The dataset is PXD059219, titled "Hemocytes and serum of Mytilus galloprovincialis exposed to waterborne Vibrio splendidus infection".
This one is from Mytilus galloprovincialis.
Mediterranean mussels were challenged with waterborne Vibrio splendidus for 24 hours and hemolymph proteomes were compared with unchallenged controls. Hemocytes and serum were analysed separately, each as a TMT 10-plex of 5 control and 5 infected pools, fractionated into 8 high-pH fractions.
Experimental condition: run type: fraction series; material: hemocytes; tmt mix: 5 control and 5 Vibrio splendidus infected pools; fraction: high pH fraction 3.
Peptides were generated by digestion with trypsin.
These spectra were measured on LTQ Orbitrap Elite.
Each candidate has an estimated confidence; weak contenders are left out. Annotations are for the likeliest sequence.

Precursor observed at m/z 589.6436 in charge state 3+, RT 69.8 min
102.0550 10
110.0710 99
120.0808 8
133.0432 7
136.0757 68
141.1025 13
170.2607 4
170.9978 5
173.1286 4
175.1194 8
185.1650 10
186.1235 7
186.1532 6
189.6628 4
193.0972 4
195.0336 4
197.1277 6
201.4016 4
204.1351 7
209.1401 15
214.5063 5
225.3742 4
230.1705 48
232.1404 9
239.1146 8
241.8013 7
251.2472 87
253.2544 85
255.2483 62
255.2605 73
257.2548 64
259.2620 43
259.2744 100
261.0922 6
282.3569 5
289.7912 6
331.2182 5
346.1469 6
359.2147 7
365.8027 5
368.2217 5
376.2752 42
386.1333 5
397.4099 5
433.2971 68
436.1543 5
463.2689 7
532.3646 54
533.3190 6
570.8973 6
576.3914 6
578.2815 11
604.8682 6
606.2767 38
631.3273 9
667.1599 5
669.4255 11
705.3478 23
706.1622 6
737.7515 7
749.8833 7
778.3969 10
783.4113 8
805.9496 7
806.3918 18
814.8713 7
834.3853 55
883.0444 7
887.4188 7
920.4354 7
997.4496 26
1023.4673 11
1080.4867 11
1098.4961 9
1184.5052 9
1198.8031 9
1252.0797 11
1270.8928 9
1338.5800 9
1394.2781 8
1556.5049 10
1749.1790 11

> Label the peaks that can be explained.
376.2752 y1 | 433.2971 y2 | 532.3646 y3 | 669.4255 y4 | 359.2147 b1 | 606.2767 b3 | 705.3478 b4 | 834.3853 b5 | 997.4496 b6 | 1098.4961 b7 | 1080.4867 b7-H2O | 331.2182 a1 | 578.2815 a3 | 806.3918 a5 | 102.0550 imm. E | 110.0710 imm. H | 133.0432 imm. C(cam) | 136.0757 imm. Y | 230.1705 intact tag

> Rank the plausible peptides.
(tmt)-ESC(cam)VEYTHVGK(tmt)
Confidence in the match: secure

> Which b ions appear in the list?
b1, b3, b4, b5, b6 and b7.

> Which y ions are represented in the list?
y1, y2, y3 and y4.

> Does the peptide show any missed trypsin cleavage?
No missed cleavages.